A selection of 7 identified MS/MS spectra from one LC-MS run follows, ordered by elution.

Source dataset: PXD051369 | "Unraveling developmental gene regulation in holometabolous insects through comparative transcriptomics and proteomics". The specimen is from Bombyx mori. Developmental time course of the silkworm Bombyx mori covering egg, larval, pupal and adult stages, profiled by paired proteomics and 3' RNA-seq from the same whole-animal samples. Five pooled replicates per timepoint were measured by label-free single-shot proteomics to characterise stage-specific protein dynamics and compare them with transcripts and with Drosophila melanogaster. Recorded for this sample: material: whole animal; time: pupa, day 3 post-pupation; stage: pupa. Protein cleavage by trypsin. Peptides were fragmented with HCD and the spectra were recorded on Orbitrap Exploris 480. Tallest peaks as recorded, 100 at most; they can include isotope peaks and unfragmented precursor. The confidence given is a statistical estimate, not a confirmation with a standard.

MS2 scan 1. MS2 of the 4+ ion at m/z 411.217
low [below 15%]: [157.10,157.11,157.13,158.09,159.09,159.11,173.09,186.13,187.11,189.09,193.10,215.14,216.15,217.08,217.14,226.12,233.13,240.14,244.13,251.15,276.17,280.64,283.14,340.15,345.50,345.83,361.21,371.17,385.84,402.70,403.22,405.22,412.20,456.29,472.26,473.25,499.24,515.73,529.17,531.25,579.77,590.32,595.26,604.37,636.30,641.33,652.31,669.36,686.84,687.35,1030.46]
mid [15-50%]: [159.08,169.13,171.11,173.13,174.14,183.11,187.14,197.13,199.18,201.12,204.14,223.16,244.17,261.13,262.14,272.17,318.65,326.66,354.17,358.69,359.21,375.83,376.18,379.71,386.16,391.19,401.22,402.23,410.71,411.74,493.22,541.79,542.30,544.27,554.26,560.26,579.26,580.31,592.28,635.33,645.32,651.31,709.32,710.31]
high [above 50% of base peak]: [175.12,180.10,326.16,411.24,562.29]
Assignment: IGVTIKHEDSDKDGK (highly likely, 90%)
Peak identities:
  562.29 y(5)
  204.14 y(2)
  171.11 b(2)
  544.27 y(5)-18
  686.84 y(12)^2
  515.73 y(9)^2
  187.11 y(2)-17
  186.13 y(2)-18

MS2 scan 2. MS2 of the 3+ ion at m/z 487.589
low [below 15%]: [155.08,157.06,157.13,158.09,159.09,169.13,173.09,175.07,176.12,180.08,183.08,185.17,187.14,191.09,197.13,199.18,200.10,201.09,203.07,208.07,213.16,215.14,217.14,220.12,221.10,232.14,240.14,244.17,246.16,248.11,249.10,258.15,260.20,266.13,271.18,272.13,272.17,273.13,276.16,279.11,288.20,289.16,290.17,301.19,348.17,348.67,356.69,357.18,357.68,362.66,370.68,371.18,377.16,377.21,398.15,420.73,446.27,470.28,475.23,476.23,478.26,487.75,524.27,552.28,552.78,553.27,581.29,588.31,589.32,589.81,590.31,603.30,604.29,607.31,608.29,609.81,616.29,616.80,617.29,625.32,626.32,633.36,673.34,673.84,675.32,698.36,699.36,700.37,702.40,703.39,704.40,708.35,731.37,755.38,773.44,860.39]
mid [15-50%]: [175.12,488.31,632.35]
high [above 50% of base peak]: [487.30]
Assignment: QHQLNHAWSALR (almost certain, 99%)
Peak identities:
  175.12 y(1)
  632.35 y(5)
  703.39 y(6)
  446.27 y(4)
  271.18 y(2)-17
  249.10 b(2)-17
  603.30 b(5)-18
  589.32 y(10)-18^2
  633.36 y(5) iso1
  371.18 b(6)-17^2
  159.09 Imm-W
  158.09 y(1)-17
  604.29 b(5)-17
  248.11 b(2)-18
  704.40 y(6) iso1
  370.68 b(6)-18^2
  288.20 y(2)
  589.81 y(10)-18^2 iso1
  420.73 y(7)^2
  377.16 b(3)-17
  176.12 y(1) iso1
  266.13 b(2)
  590.31 y(10)-18^2 iso2

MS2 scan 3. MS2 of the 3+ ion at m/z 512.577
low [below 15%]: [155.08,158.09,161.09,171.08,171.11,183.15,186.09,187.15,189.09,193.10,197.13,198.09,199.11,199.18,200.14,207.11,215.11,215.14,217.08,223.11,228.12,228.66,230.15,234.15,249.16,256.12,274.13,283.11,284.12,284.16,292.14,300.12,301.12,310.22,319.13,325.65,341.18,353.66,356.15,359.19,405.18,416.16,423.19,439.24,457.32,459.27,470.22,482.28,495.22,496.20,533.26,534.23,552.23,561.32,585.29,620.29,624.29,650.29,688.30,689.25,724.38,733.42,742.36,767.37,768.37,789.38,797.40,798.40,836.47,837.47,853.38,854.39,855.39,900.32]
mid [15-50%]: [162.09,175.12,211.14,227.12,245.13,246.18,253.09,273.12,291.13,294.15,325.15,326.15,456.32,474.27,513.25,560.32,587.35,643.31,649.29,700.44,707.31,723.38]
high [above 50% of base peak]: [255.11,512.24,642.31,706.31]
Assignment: DHYTDGNGGYPIVK (highly likely, 90%)
Peak identities:
  642.31 y(12)^2
  456.32 y(4)
  253.09 b(2)
  246.18 y(2)
  416.16 b(3)
  228.66 y(4)^2
  900.32 b(9)-17
  689.25 b(6)
  733.42 y(7)
  457.32 y(4) iso1

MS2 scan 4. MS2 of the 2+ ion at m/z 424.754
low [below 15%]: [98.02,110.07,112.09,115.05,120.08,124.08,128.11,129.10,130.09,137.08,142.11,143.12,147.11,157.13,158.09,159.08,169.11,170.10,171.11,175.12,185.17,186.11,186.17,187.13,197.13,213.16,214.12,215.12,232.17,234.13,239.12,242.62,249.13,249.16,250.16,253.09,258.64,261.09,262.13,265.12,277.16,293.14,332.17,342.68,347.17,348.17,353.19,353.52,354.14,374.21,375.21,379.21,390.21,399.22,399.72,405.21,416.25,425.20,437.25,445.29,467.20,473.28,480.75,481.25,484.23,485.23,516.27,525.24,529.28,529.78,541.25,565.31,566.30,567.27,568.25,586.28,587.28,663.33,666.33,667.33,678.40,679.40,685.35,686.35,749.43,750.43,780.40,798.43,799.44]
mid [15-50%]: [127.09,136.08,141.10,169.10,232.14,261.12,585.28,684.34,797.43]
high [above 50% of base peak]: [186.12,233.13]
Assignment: VALQYVR (highly likely, 90%)
Peak identities:
  136.08 Imm-Y
  678.40 y(5)
  175.12 y(1)
  749.43 y(6)
  565.31 y(4)
  143.12 a(2)
  437.25 y(3)
  171.11 b(2)
  750.43 y(6) iso1
  137.08 Imm-Y iso1
  112.09 Imm-R-17
  158.09 y(1)-17
  679.40 y(5) iso1
Another precursor seems to contribute: NVPYLVTHDGR (3+), giving b(2) 214.12, y(2) 232.14, y(3) 347.17, y(4) 484.23, y(5) 585.28, y(6) 684.34, y(7) 797.43

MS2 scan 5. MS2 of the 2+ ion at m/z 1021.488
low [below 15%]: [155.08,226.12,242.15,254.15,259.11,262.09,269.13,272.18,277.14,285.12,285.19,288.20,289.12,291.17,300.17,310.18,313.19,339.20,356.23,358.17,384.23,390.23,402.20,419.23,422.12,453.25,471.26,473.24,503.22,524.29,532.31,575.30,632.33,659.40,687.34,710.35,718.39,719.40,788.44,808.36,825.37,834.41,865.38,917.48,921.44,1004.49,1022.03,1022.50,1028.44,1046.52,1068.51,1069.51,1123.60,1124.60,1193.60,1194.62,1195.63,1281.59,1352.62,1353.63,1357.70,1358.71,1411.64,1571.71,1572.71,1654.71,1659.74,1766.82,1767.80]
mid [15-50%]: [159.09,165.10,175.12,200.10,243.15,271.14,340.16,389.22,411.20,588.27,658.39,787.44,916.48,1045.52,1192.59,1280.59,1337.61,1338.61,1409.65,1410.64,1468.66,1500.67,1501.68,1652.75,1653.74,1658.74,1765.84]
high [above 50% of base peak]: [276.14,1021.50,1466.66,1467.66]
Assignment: AAGALSAYGPDFSFVDYYK (highly likely, 90%)
Peak identities:
  1337.61 y(11)
  271.14 b(4)
  200.10 b(3)
  1500.67 y(12)
  1280.59 y(10)
  243.15 a(4)
  588.27 y(4)
  1338.61 y(11) iso1
  1658.74 y(14)
  1501.68 y(12) iso1
  687.34 y(5)
  1068.51 y(8)
  921.44 y(7)
  1659.74 y(14) iso1
  356.23 a(5)
  1571.71 y(13)
  834.41 y(6)
  313.19 int AGAL
  1281.59 y(10) iso1
  310.18 y(2)
  242.15 int GAL
  473.24 y(3)
  384.23 b(5)
  1572.71 y(13) iso1
  453.25 b(6)-18
  524.29 b(7)-18
  1069.51 y(8) iso1
  471.26 b(6)

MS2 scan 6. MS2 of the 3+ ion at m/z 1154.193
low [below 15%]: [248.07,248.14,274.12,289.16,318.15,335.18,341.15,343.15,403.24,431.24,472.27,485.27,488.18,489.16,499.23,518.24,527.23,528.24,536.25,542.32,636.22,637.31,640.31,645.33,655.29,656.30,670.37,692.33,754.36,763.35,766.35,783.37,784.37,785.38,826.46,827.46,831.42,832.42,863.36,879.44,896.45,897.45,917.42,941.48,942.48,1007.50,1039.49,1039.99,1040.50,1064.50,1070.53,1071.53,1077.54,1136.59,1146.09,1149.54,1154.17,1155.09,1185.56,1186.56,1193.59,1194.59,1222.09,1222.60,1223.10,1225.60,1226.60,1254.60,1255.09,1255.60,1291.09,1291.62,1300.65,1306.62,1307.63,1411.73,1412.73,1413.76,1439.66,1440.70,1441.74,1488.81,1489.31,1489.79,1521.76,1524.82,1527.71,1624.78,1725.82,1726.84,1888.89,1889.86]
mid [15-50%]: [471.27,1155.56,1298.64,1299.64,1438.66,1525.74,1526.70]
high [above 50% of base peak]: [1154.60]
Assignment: QFDDFVEPGYINFYTVSPNYFYVHNDNR (highly likely, 90%)
Peak identities:
  1526.70 y(25)-18^2
  1438.66 y(11)
  1439.66 y(11) iso1
  489.16 b(4)-17
  289.16 y(2)
  655.29 y(5)
  784.37 int PNYFYV
  1725.82 y(14)
  754.36 y(6)
  488.18 b(4)-18
  1064.50 y(8)
  318.15 int PGY
  1624.78 y(13)
  917.42 y(7)
  863.36 b(7)-18
  636.22 b(5)-17
  248.14 a(2)
  518.24 y(4)
  656.30 y(5) iso1
  1888.89 y(15)
  763.35 y(12)^2

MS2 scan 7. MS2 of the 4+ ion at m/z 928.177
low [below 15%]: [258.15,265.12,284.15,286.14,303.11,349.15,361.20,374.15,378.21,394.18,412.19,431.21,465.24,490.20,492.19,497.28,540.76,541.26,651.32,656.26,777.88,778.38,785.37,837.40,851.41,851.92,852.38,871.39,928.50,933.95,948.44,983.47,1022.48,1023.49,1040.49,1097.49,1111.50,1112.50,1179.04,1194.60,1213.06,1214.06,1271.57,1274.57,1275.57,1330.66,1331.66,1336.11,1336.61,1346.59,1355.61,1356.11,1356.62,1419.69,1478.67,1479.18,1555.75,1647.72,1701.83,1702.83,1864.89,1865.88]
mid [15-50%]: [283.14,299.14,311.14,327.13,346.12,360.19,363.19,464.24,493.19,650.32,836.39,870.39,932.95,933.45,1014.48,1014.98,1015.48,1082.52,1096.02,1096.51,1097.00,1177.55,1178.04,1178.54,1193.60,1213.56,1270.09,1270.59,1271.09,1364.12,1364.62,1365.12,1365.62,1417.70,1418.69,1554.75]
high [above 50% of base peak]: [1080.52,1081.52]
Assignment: LTYFTEDIGMNAYYYYFHSHLPFWWTSEK (almost certain, 99%)
Peak identities:
  1080.52 y(8)
  1081.52 y(8) iso1
  1096.51 y(16)^2 iso1
  283.14 int YF-28
  360.19 b(3)-18
  346.12 int TED
  464.24 y(4)
  1364.62 b(22)^2 iso1
  1096.02 y(16)^2
  1178.04 y(17)^2 iso1
  650.32 y(5)
  1014.98 y(15)^2 iso1
  363.19 y(3)
  1365.12 b(22)^2 iso2
  836.39 y(6)
  1177.55 y(17)^2
  1364.12 b(22)^2
  1014.48 y(15)^2
  1417.70 y(11)
  1270.59 y(19)^2 iso1
  1178.54 y(17)^2 iso2
  493.19 int FTED
  1193.60 y(9)
  299.14 int YY-28
  311.14 int YF
  1213.56 y(18)^2 iso1
  933.45 y(14)^2 iso1
  1271.09 y(19)^2 iso2
  870.39 b(7)
  327.13 int YY
  1015.48 y(15)^2 iso2
  1418.69 y(11) iso1
  1082.52 y(8) iso2
  1270.09 y(19)^2
  1554.75 y(12)
  932.95 y(14)^2
  1365.62 b(22)^2 iso3
  1330.66 y(10)
  303.11 int GMN
  1555.75 y(12) iso1
  1194.60 y(9) iso1
  1213.06 y(18)^2
  852.38 b(7)-18
  983.47 b(8)
  412.19 int TYF
  431.21 int PFW
  265.12 int TY
  1331.66 y(10) iso1
  1356.62 b(22)-17^2 iso2
  1111.50 y(26)^3
  651.32 y(5) iso1
  1040.49 b(9)
  1214.06 y(18)^2 iso2
  1701.83 y(13)
  349.15 int NAY
  837.40 y(6) iso1
  1022.48 b(9)-18
  490.20 int YYY
  1702.83 y(13) iso1
  540.76 y(8)^2
  374.15 int GMNA
  851.92 y(13)^2 iso1
  777.88 y(12)^2
  851.41 y(13)^2
  286.14 int DIG
  1864.89 y(14)
  1356.11 b(22)-17^2 iso1
  1355.61 b(22)-17^2
  361.20 b(3)-18 iso1
  1179.04 y(17)^2 iso3
  394.18 int TYF-18
  284.15 int YF-28 iso1
  541.26 y(8)^2 iso1
  933.95 y(14)^2 iso2
  465.24 y(4) iso1
  778.38 y(12)^2 iso1
  1023.49 b(9)-18 iso1
  1419.69 y(11) iso2
  258.15 y(2)-18
  1865.88 y(14) iso1
  785.37 y(17)^3
  871.39 b(7) iso1